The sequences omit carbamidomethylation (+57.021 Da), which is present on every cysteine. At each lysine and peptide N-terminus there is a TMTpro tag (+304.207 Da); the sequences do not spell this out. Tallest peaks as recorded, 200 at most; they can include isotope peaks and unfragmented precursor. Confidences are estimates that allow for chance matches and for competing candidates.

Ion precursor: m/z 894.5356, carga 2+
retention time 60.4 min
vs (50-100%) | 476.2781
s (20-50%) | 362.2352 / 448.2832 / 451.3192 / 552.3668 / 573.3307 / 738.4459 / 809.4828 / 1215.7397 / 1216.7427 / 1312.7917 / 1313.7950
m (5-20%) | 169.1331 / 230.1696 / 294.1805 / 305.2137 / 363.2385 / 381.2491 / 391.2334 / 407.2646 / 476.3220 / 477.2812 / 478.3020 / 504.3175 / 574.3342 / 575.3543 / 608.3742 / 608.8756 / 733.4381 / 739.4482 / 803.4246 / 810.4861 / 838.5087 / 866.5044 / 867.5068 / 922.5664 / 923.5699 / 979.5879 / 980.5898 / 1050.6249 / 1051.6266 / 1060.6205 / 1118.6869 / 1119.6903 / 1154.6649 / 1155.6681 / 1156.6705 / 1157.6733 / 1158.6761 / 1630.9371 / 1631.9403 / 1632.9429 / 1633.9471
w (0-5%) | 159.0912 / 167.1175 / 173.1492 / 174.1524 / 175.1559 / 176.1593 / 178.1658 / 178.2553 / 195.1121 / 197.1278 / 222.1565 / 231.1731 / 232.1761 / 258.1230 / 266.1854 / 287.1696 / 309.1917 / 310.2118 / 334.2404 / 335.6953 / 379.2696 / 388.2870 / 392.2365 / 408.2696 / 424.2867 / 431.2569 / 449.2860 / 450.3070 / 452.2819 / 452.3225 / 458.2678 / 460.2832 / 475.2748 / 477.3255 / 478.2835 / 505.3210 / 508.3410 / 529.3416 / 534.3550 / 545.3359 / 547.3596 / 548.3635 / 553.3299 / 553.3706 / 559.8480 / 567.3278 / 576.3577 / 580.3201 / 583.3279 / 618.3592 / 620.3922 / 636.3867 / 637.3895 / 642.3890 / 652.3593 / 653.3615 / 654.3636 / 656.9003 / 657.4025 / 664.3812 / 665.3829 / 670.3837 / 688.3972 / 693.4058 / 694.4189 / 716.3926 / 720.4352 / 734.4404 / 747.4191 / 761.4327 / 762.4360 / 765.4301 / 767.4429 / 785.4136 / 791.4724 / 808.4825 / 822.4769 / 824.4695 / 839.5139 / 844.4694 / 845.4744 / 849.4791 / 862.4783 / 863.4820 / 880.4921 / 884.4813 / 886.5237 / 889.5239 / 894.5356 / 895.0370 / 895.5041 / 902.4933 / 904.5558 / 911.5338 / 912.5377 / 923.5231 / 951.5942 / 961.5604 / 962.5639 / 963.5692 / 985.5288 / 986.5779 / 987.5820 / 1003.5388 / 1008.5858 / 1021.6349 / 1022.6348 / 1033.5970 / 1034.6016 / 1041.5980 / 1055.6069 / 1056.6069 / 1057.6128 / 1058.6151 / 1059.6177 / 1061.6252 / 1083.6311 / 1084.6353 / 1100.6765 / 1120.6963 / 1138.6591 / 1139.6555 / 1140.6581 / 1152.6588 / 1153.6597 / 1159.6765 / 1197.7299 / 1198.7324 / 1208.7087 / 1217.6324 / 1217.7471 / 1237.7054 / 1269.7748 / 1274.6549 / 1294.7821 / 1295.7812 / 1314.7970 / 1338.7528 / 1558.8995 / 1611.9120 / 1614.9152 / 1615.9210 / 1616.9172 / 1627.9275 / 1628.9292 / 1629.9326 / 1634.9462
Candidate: GNPPPVIAWTK (99%)
Modified residues: only the fixed ones
Precursor mass error: -1.4 ppm
Explained intensity: 72%
Cleavages seen: 10 of 10
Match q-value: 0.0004
Protein's organism: Homo sapiens
Order taken from the database: none
Fragment ions: Imm-W at 159.0912, int. PP-28 at 167.1175, int. PV-28 at 169.1331, int. PP at 195.1121, int. PV at 197.1278, int. AW at 258.1230, int. PPV at 294.1805, whole tag at 305.2137, int. PVI at 310.2118, a1 at 334.2404, b1 at 362.2352, b1 iso1 at 363.2385, int. PVIA at 381.2491, int. PPPV at 391.2334, int. PPPV iso1 at 392.2365, int. PPVI at 407.2646, int. PPVI iso1 at 408.2696, a2 at 448.2832, a2 iso1 at 449.2860, y1 at 451.3192, y1 iso1 at 452.3225, b2-18 at 458.2678, b2 at 476.2781, b2 iso1 at 477.2812, b2 iso2 at 478.2835, int. PPVIA at 478.3020, int. PPPVI at 504.3175, int. PPPVI iso1 at 505.3210, y2-18 at 534.3550, a3 at 545.3359, y2 at 552.3668, y2 iso1 at 553.3706, y7(2+) at 559.8480, int. PVIAW at 567.3278, b3 at 573.3307, b3 iso1 at 574.3342, int. PPPVIA at 575.3543, int. PPPVIA iso1 at 576.3577, y8(2+) at 608.3742, y8(2+) iso1 at 608.8756, a4 at 642.3890, y9(2+) at 656.9003, y9(2+) iso1 at 657.4025, int. PPVIAW at 664.3812, int. PPVIAW iso1 at 665.3829, b4 at 670.3837, y3-18 at 720.4352, y3 at 738.4459, y3 iso1 at 739.4482, b5 at 767.4429, y4-18 at 791.4724, y4 at 809.4828, y4 iso1 at 810.4861, a6 at 838.5087, a6 iso1 at 839.5139, b6-17 at 849.4791, b6 at 866.5044, b6 iso1 at 867.5068, parent(2+) at 894.5356, parent(2+) iso1 at 895.0370, y5-18 at 904.5558, y5 at 922.5664, y5 iso1 at 923.5699, a7 at 951.5942, b7-17 at 962.5639, b7-17 iso1 at 963.5692, b7 at 979.5879, b7 iso1 at 980.5898, y6 at 1021.6349, a8 at 1022.6348, b8-17 at 1033.5970, b8-17 iso1 at 1034.6016, b8 at 1050.6249, b8 iso1 at 1051.6266, y7-18 at 1100.6765, y7 at 1118.6869, y7 iso1 at 1119.6903, y7 iso2 at 1120.6963, y8-18 at 1197.7299, y8-18 iso1 at 1198.7324, y8 at 1215.7397, y8 iso1 at 1216.7427, y8 iso2 at 1217.7471, y9-18 at 1294.7821, y9-18 iso1 at 1295.7812, y9 at 1312.7917, y9 iso1 at 1313.7950, y9 iso2 at 1314.7970

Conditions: Sample organism: Homo sapiens. Enzyme used for proteolysis: trypsin.